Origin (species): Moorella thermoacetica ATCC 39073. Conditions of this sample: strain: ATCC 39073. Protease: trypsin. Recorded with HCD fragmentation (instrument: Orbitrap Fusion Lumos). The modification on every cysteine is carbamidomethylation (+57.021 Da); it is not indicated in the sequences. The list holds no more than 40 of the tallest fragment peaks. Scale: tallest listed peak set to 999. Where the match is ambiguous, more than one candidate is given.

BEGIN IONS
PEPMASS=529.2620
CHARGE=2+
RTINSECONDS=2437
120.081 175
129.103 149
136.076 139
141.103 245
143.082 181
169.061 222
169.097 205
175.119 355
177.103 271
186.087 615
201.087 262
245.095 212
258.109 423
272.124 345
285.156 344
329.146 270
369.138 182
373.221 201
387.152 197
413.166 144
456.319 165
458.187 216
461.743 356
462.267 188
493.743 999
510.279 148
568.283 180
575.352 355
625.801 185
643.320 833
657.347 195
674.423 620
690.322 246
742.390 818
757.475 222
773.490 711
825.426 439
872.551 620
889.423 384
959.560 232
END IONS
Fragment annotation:
- y1, 175.119
- y5, 643.320
- y6, 742.390
- y7, 889.423
- y8++, 493.743
- b2, 169.097
- y4-H2O, 568.283
- y7-CH4SO, 825.426
- y8-CH4SO++, 461.743
- a2, 141.103
- immonium F, 120.081
- immonium Y, 136.076
Candidate peptides:
  APM[Oxidation]VGTFYR - 99%
Mods: oxidation on M3
Molecular formula: C48H72N12O13S
Calculated mass: 1056.5063 Da
Error: +3.0 ppm
Cleavages seen: 5 of 8
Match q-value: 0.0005
Precursor neutral mass: 1056.509 Da
Likely co-fragmented peptide: GQVVVLVTSR/2 at m/z 529.32, with b2 186.087, b3 285.156, y4 462.267, y5 575.352, y6 674.423, y7 773.490, y8 872.551